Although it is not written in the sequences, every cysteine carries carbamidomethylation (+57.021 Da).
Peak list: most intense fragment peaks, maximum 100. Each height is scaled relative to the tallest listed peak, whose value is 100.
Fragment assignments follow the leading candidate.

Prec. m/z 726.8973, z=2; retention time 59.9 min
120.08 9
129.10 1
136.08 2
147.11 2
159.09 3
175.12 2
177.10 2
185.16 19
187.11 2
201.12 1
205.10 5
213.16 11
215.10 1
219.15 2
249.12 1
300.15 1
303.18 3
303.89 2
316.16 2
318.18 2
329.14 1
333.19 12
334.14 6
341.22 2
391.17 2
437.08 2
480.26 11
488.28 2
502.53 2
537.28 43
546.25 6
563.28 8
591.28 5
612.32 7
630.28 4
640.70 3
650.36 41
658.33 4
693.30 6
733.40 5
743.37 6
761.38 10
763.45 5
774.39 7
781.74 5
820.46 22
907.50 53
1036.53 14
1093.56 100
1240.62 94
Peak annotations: 147.11 = y1, 333.19 = y2, 480.26 = y3, 537.28 = y4, 650.36 = y5, 763.45 = y6, 820.46 = y7, 907.50 = y8, 1093.56 = y10, 1240.62 = y11, 213.16 = b2, 129.10 = y1-H2O, 316.16 = y2-NH3, 185.16 = a2, 177.10 = FG-CO internal, 205.10 = FG internal, 318.18 = LGF internal, 341.22 = GILG internal, 391.17 = GFW internal, 120.08 = imm F, 159.09 = imm W
Possible identities:
1. LVFGESGILGFWK (prob. 0.99)
Mods: none | Chemical formula: C72H105N15O17 | Mass error: -0.9 ppm | Bond coverage: 10 of 12 | Protein match: Uncharacterized protein (PPAR00522_LOCUS5650, A0A7S0YCV8) | Location: 169-181 | Measured neutral mass: 1451.780 Da | Order taken from the database: L1-V2, G4-E5

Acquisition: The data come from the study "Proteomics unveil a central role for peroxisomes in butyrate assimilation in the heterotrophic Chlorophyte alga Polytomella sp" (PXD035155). Sample: Polytomella sp. SAG 198.80. Sample details: strain: SAG 198.80; material: cells; medium: HAP medium with acetate (1 gC/L); time: exponential growth phase. Digest: trypsin. Source instrument: Q Exactive HF.